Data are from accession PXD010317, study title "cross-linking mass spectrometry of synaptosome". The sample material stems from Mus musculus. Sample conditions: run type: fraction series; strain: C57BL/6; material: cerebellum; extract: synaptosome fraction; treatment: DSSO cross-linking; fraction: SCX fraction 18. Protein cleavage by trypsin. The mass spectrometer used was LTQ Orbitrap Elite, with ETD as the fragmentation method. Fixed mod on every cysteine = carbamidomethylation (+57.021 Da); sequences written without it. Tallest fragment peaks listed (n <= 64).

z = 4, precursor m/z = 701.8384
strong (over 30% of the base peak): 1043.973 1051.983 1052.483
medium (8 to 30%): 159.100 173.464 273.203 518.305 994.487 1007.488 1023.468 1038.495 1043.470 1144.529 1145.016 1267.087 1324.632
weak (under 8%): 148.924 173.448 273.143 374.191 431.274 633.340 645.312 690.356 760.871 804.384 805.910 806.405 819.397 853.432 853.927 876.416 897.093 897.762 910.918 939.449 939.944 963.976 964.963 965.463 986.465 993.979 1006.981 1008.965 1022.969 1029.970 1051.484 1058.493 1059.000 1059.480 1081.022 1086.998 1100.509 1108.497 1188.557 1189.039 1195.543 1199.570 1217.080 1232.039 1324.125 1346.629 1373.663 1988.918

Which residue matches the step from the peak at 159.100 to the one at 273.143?
Here the gap is 114.043, a match for asparagine (N) with its residue mass of 114.043.

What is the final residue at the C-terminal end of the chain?
Arginine, i.e. R.

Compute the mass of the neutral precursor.
Evaluating 4 × (m/z − 1.00728) gives 2803.324 Da.

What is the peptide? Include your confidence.
VRASSDGEGTMSRPASVDGSPVSPSTNR (confidence 0.99)

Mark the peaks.
1373.66 [y14], 159.10 [z1], 273.14 [z2], 374.19 [z3], 645.31 [z6], 1100.51 [z11], 1199.57 [z12], 805.91 [z16++], 965.46 [z19++], 993.98 [z20++], 1058.49 [z21++], 1087.00 [z22++], 1144.53 [z23++], 897.09 [z27+++], 273.20 [c2], 431.27 [c4], 518.31 [c5], 633.34 [c6], 690.36 [c7], 819.40 [c8], 876.42 [c9], 1108.50 [c11], 1195.54 [c12], 853.43 [c17++], 910.92 [c18++], 939.45 [c19++], 1081.02 [c22++], 1267.09 [c26++], 1324.13 [c27++], 806.41 [z16++ iso1], 853.93 [c17++ iso1], 939.94 [c19++ iso1], 994.49 [z20++ iso1], 1059.00 [z21++ iso1], 1324.63 [c27++ iso1]

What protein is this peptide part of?
Insulin receptor substrate 1 (Irs1, P35569), residues 321 to 348.

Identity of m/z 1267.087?
m/z 1267.087 is identified as c26++, representing the first 26 residues (VRASSDGEGTMSRPASVDGSPVSPST), charge 2+.

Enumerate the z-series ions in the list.
z1, z2, z3, z6, z11, z12, z16, z19, z20, z21, z22, z23 and z27.